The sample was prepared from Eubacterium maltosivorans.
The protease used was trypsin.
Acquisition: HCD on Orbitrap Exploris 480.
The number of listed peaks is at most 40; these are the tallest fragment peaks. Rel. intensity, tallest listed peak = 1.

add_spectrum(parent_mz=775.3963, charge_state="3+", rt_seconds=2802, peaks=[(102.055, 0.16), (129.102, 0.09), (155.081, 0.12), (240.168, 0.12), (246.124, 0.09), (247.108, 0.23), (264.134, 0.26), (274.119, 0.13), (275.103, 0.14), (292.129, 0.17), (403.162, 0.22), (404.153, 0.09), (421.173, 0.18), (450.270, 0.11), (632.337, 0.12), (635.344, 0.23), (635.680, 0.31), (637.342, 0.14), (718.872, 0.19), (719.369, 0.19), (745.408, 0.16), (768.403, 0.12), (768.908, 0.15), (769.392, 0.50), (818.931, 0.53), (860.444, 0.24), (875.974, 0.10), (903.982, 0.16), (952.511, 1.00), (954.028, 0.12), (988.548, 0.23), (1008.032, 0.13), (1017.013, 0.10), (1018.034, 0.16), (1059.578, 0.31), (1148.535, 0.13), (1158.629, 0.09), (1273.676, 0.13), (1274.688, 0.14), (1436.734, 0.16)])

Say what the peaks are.
632.34,y6
745.41,y7
860.44,y8
988.55,y9
1059.58,y10
1158.63,y11
1273.68,y12
637.34,y12++
1436.73,y13
718.87,y13++
768.40,y14++
818.93,y15++
903.98,y17++
952.51,y18++
635.34,y18+++
292.13,b2
421.17,b3
1008.03,y19-H2O++
274.12,b2-H2O
275.10,b2-NH3
403.16,b3-H2O
1148.54,b10-H2O
264.13,a2
769.39,p-H2O+++
155.08,PG internal
102.06,E immonium
635.68,y18+++ isotope
719.37,y13++ isotope
768.91,y14++ isotope
1274.69,y12 isotope

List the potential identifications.
#1 QYEPGITVYDVAKDISEGLAR	0.99